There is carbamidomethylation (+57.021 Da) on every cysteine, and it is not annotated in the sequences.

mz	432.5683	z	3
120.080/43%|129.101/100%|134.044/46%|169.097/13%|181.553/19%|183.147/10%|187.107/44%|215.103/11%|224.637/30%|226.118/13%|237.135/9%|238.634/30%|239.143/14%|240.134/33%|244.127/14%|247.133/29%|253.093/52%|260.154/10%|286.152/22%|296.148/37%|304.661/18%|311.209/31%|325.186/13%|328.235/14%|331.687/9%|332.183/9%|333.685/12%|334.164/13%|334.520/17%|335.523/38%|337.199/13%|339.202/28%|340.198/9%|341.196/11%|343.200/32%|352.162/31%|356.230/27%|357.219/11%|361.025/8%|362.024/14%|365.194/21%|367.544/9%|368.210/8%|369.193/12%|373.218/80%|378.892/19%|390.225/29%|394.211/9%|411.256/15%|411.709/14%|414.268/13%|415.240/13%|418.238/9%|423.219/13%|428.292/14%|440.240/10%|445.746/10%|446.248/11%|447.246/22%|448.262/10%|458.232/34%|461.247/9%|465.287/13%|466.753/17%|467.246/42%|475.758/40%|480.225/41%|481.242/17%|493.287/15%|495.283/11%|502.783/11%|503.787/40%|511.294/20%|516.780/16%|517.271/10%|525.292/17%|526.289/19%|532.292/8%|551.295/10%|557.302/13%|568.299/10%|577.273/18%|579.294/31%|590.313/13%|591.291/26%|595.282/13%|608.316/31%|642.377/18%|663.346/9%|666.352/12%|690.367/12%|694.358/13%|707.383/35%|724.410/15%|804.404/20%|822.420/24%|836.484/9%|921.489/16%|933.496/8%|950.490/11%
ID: KGAVHDVKDVLD (confidence 0.99)
Mods: none
Molecular formula: C56H94N16O19
Precursor error: -3.9 ppm
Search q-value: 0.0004
Protein's organism: Homo sapiens
Neutral mass: 1294.683 Da
Order not fixed by the main ion series: K1-V4
Marked peaks: 134.044 [y1], 247.133 [y2], 356.230 [b4], 493.287 [b5], 608.316 [b6], 304.661 [b6^2], 707.383 [b7], 418.238 [b8^2], 950.490 [b9], 475.758 [b9^2], 525.292 [b10^2], 169.097 [b2-NH3], 240.134 [b3-NH3], 120.080 [b3-H2O^2], 339.202 [b4-NH3], 238.634 [b5-NH3^2], 590.313 [b6-H2O], 591.291 [b6-NH3], 296.148 [b6-NH3^2], 690.367 [b7-NH3], 933.496 [b9-NH3], 466.753 [b9-H2O^2], 467.246 [b9-NH3^2], 516.780 [b10-NH3^2], 328.235 [a4], 343.200 [int DVK], 352.162 [int VHD], 365.194 [int GAVH]

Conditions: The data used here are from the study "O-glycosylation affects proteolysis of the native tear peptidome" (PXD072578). Organism: Homo sapiens. Experimental condition: material: tear fluid; extract: endogenous peptides (10 kDa filtrate). Proteolytic digestion was not part of the sample preparation. Run on Orbitrap Eclipse, fragmented with HCD.